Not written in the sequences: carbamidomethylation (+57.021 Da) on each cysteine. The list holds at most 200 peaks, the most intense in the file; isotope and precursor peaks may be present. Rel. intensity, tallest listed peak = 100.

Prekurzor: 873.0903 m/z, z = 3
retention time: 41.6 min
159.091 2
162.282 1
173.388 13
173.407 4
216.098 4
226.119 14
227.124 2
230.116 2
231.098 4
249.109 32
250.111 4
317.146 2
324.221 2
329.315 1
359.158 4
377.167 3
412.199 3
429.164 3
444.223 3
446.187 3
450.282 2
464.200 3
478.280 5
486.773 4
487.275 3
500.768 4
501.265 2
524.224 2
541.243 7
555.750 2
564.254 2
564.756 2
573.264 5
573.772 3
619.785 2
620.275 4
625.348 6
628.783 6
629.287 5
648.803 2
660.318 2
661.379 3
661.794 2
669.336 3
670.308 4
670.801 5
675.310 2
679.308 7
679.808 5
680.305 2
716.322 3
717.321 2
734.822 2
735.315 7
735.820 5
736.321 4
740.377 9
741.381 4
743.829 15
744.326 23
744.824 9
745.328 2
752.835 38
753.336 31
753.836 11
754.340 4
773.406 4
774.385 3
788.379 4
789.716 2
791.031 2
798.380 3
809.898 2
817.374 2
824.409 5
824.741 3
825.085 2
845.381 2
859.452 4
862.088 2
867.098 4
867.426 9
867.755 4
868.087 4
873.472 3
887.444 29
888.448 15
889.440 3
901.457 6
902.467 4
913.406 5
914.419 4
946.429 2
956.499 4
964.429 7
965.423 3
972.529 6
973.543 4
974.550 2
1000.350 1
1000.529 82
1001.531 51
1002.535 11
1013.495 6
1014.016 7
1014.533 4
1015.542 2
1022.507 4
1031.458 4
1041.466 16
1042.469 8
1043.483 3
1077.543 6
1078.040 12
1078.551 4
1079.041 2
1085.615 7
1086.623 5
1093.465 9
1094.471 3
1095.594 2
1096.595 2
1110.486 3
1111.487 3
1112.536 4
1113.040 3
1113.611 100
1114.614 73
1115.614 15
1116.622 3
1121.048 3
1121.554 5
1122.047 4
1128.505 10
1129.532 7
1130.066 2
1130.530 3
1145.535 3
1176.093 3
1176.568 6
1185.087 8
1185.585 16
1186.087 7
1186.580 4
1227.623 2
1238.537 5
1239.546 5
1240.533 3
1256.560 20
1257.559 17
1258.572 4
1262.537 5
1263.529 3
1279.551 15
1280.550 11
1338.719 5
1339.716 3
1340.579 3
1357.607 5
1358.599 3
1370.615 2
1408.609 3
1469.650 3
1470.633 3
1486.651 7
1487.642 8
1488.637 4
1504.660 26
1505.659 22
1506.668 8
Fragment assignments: 249.109 (y(2)), 377.167 (y(3)), 464.200 (y(4)), 964.429 (y(8)), 1093.465 (y(9)), 1279.551 (y(10)), 1504.660 (y(12)), 752.835 (y(12)^2), 478.280 (b(4)), 625.348 (b(5)), 740.377 (b(6)), 887.444 (b(7)), 444.223 (b(7)^2), 1000.529 (b(8)), 500.768 (b(8)^2), 1113.611 (b(9)), 1338.719 (b(11)), 1013.495 (b(16)^2), 1077.543 (b(17)^2), 1121.048 (b(18)^2), 1185.087 (b(19)^2), 231.098 (y(2)-18), 359.158 (y(3)-18), 446.187 (y(4)-18), 946.429 (y(8)-18), 1262.537 (y(10)-17), 1486.651 (y(12)-18), 1487.642 (y(12)-17), 743.829 (y(12)-18^2), 744.326 (y(12)-17^2), 1095.594 (b(9)-18), 1112.536 (b(18)-17^2), 1176.093 (b(19)-18^2), 1176.568 (b(19)-17^2), 450.282 (a(4)), 859.452 (a(7)), 972.529 (a(8)), 1085.615 (a(9)), 867.098 (parent-18^3), 867.426 (parent-17^3), 216.098 (int QS), 226.119 (int PQ), 230.116 (int QT), 317.146 (int SQT), 412.199 (int PQW), 541.243 (int PQWE), 669.336 (int PQWEK), 798.380 (int PQWEKE), 159.091 (imm. W), 227.124 (int PQ isotope), 250.111 (y(2) isotope), 501.265 (b(8)^2 isotope), 741.381 (b(6) isotope), 744.824 (y(12)-17^2 isotope), 745.328 (y(12)-17^2 2nd isotope), 753.336 (y(12)^2 isotope), 753.836 (y(12)^2 2nd isotope), 754.340 (y(12)^2 3rd isotope), 867.755 (parent-17^3 isotope), 868.087 (parent-17^3 2nd isotope), 888.448 (b(7) isotope), 1001.531 (b(8) isotope), 1002.535 (b(8) 2nd isotope), 1078.040 (b(17)^2 isotope), 1086.623 (a(9) isotope), 1094.471 (y(9) isotope), 1096.595 (b(9)-18 isotope), 1113.040 (b(18)-17^2 isotope), 1114.614 (b(9) isotope), 1115.614 (b(9) 2nd isotope), 1116.622 (b(9) 3rd isotope), 1121.554 (b(18)^2 isotope), 1122.047 (b(18)^2 2nd isotope), 1185.585 (b(19)^2 isotope), 1186.087 (b(19)^2 2nd isotope), 1186.580 (b(19)^2 3rd isotope), 1263.529 (y(10)-17 isotope), 1280.550 (y(10) isotope), 1339.716 (b(11) isotope), 1488.637 (y(12)-17 isotope), 1505.659 (y(12) isotope), 1506.668 (y(12) 2nd isotope)
ID: LVQHFDFLIPQWEKEDQSQTE
Confidence: 99%
Modified residues: none; Molecular formula: C119H173N29O38; Precursor error: -0.2 ppm; Matched intensity: 72%; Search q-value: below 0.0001; Precursor neutral mass: 2616.249 Da; Order not fixed by the main ion series: L1-H4, P10-Q11, K14-D16, T20-E21

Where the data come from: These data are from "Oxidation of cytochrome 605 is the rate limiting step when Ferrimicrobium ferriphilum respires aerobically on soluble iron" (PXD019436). The specimen is from Ferrimicrobium acidiphilum DSM 19497. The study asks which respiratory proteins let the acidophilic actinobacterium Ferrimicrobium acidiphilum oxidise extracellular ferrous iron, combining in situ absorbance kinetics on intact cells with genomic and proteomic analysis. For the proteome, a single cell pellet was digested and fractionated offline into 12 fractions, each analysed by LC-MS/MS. Experimental condition: run type: fraction series; strain: DSM 19497; material: cells; fraction: basic reverse phase fraction 03. Peptides were produced with trypsin as the protease. Acquired on Orbitrap Fusion with HCD.